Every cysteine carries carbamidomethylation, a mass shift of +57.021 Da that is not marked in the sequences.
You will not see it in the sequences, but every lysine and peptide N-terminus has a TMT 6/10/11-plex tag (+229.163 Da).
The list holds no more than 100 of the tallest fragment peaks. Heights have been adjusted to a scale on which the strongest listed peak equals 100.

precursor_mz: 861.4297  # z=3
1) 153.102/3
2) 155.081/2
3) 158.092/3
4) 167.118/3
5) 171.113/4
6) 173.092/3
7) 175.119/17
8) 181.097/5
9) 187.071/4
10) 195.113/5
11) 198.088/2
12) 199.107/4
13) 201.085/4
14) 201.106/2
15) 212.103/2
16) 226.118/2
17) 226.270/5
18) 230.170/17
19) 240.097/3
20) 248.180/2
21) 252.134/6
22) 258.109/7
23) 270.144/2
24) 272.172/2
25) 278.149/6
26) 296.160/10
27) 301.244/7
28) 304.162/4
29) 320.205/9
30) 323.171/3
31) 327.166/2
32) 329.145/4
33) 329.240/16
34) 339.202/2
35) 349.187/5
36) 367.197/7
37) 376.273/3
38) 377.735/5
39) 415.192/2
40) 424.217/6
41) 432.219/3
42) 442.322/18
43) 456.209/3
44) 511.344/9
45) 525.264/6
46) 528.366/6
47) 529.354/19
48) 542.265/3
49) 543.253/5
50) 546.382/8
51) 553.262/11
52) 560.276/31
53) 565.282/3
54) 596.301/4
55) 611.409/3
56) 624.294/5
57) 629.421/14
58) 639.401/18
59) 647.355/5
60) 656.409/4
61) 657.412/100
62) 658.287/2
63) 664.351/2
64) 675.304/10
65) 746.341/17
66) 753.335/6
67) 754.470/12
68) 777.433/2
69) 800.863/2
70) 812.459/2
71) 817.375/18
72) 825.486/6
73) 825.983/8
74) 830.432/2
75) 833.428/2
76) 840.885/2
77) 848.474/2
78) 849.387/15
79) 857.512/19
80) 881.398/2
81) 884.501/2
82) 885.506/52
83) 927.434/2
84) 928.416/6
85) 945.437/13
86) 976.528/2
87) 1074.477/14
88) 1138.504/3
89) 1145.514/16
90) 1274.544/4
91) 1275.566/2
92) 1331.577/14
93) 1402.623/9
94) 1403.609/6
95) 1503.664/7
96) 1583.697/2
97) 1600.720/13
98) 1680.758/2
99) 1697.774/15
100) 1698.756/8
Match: VLSQPMPPTAGEAEQAADQQER - near certain, 99%
Chemical formula: C105[13C]4H177N30[15N]O39S | Error: +1.1 ppm | Matched intensity: 81% | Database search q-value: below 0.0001 | Source protein: Hsp70-binding protein 1 (HSPBP1, Q9NZL4) | Location: 99-120 | Taxon: Homo sapiens
Annotated peaks:
b4 657.412
b6 885.506
y4 560.276
a6 857.512
b3 529.354
y7 817.375
b2 442.322
b4-H2O 639.401
y1 175.119
y6 746.341
cleaved tag 230.170
b1 329.240
y10 1145.514
y16++ 849.387
y16 1697.774
y12 1331.577
a4 629.421
y9 1074.477
y15 1600.720
y8 945.437
b5 754.470
PPTAGE internal 553.262
y5 675.304
PPT internal 296.160
y13 1402.623
b3-H2O 511.344
PPTA internal 367.197
y14 1503.664
a1 301.244
EQ internal 258.109
PPT-H2O internal 278.149
PTA-H2O internal 252.134
y8-NH3 928.416
PPTAG internal 424.217
PT-H2O internal 181.097
PP internal 195.113
y4-NH3 543.253
y2 304.162
PT-CO internal 171.113
EA internal 201.085
AEQ internal 329.145
GE internal 187.071
PT internal 199.107
y3 432.219
PP-CO internal 167.118
EQ-H2O internal 240.097
y1-NH3 158.092
y4-H2O 542.265
PTAGE internal 456.209
TA internal 173.092
y15++ 800.863
y15-NH3 1583.697
y3-NH3 415.192
y8-H2O 927.434
y16-NH3 1680.758
PTAG internal 327.166
QP internal 226.118
TA-H2O internal 155.081
PTA internal 270.144

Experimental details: The specimen is from Homo sapiens. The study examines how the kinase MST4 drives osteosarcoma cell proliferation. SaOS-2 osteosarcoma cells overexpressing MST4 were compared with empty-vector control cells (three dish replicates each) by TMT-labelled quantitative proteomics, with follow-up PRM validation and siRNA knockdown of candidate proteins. Sample details: strain: SaOS-2; material: osteosarcoma cells; tmt mix: MST4 overexpression and empty vector control, three replicates each. Cleavage enzyme: trypsin. The mass spectrometer used was Orbitrap Fusion, with HCD as the fragmentation method.